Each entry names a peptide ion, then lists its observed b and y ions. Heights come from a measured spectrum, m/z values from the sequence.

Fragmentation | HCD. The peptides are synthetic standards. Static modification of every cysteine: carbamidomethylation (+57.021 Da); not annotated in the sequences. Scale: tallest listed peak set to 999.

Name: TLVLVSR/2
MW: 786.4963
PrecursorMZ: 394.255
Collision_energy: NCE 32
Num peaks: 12
175.119 270 y1
215.139 447 b2
237.655 5 y4(2+)
262.151 62 y2
287.190 22 y5(2+)
314.207 82 b3
343.732 11 y6(2+)
361.219 169 y3
427.292 6 b4
474.303 438 y4
573.372 999 y5
686.456 45 y6

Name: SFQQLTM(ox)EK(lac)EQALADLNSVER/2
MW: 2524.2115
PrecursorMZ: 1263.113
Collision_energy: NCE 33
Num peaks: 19
175.119 650 y1
235.108 173 b2
304.162 166 y2
363.166 344 b3
490.262 237 y4
491.225 424 b4
604.305 530 y5
604.309 530 b5
717.389 951 y6
832.416 879 y7
903.453 915 y8
1016.537 622 y9
1087.574 999 y10
1215.633 514 y11
1344.675 599 y12
1544.792 477 y13
1673.834 298 y14
1921.917 158 y16
1921.921 158 b16

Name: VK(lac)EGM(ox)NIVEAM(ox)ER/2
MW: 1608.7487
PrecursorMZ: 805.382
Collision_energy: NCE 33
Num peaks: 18
175.119 483 y1
300.192 961 b2
304.162 95 y2
429.234 302 b3
451.197 116 y3
486.256 73 b4
522.234 461 y4
633.291 54 b5
651.277 521 y5
747.334 60 b6
750.345 999 y6
755.847 51 y12(2+)
860.418 99 b7
863.429 245 y7
977.472 362 y8
1124.507 73 y9
1181.529 407 y10
1310.572 470 y11

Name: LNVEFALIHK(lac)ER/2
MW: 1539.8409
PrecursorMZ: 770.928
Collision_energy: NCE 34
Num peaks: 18
175.119 586 y1
228.134 999 b2
304.162 89 y2
327.203 210 b3
456.245 85 b4
504.278 150 y3
543.309 83 y8(2+)
607.830 52 y9(2+)
641.337 591 y4
657.364 91 y10(2+)
674.351 61 b6
714.386 48 y11(2+)
754.421 531 y5
867.505 485 y6
938.542 610 y7
1085.610 637 y8
1214.653 622 y9
1313.721 212 y10

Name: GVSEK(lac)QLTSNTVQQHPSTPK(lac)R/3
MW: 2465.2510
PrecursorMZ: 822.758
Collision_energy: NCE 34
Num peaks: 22
157.097 109 b2
175.119 282 y1
244.129 65 b3
472.288 157 y3
573.288 55 b5
573.336 91 y4
660.367 50 y5
675.860 41 y11(2+)
722.868 599 b13(2+)
732.881 80 y12(2+)
757.420 999 y6
776.397 160 y13(2+)
826.921 274 y14(2+)
883.463 113 y15(2+)
894.479 353 y7
947.469 110 b17(2+)
947.492 110 y16(2+)
1022.538 138 y8
1047.551 47 y17(2+)
1150.596 230 y9
1249.665 99 y10
1444.728 72 b13

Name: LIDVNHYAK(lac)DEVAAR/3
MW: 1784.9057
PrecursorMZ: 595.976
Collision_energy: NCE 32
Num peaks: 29
175.119 296 y1
227.175 250 b2
246.156 63 y2
317.193 152 y3
342.202 134 b3
416.262 135 y4
430.727 6 y7(2+)
441.271 10 b4
463.740 12 b8(2+)
545.304 210 y5
547.777 18 y9(2+)
563.798 5 b9(2+)
616.307 210 y10(2+)
621.312 9 b10(2+)
660.331 165 y6
673.328 153 y11(2+)
692.373 9 b6
722.863 92 y12(2+)
780.376 999 y13(2+)
836.918 232 y14(2+)
855.436 24 b7
860.447 140 y7
926.473 48 b8
931.484 372 y8
1094.548 268 y9
1126.589 1 b9
1231.607 40 y10
1241.616 8 b10
1345.650 16 y11

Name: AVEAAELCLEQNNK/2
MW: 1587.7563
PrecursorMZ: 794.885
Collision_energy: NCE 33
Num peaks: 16
147.113 646 y1
171.113 999 b2
261.156 181 y2
300.155 753 b3
371.193 727 b4
375.199 243 y3
442.230 475 b5
503.257 289 y4
632.300 411 y5
745.384 486 y6
905.415 892 y7
1018.499 813 y8
1147.541 604 y9
1218.578 564 y10
1289.615 379 y11
1418.658 167 y12

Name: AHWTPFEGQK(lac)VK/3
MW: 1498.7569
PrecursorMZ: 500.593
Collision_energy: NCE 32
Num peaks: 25
147.113 398 y1
209.103 393 b2
223.652 8 y3(2+)
246.181 190 y2
248.619 6 b4(2+)
287.682 11 y4(2+)
370.679 42 b6(2+)
380.714 20 y6(2+)
395.183 260 b3
446.297 230 y3
454.248 16 y7(2+)
496.230 999 b4
502.774 71 y8(2+)
574.356 170 y4
593.283 343 b5
627.799 16 b10(2+)
631.377 840 y5
646.338 19 y10(2+)
677.333 32 b11(2+)
740.352 156 b6
760.420 633 y6
869.394 12 b7
907.488 37 y7
1004.541 16 y8
1054.474 4 b9

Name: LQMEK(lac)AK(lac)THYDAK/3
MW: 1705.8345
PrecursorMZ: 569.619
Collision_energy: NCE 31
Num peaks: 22
147.113 433 y1
218.150 999 y2
242.150 970 b2
317.153 5 y5(2+)
333.177 196 y3
467.735 13 y7(2+)
496.240 308 y4
502.233 27 b4
503.254 121 y8(2+)
537.779 76 b8(2+)
603.312 371 y9(2+)
633.299 158 y5
667.833 102 y10(2+)
687.840 27 b10(2+)
702.349 27 b5
733.353 471 y11(2+)
734.347 385 y6
773.386 12 b6
934.463 266 y7
1005.500 318 y8
1205.616 146 y9
1334.659 31 y10

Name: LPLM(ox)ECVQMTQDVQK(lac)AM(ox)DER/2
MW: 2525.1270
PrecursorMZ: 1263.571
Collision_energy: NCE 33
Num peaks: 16
175.119 855 y1
211.144 382 b2
304.162 999 y2
324.228 197 b3
419.188 248 y3
471.264 225 b4
566.224 109 y4
600.306 219 b5
637.261 276 y5
837.377 314 y6
965.436 178 y7
1064.504 237 y8
1179.531 235 y9
1408.637 217 y11
1539.678 247 y12
1667.736 262 y13

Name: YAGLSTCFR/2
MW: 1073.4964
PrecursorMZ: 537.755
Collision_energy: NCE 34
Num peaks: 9
175.119 865 y1
235.108 999 b2
292.129 994 b3
322.187 93 y2
482.218 134 y3
583.266 131 y4
670.298 571 y5
840.403 301 y7
911.440 69 y8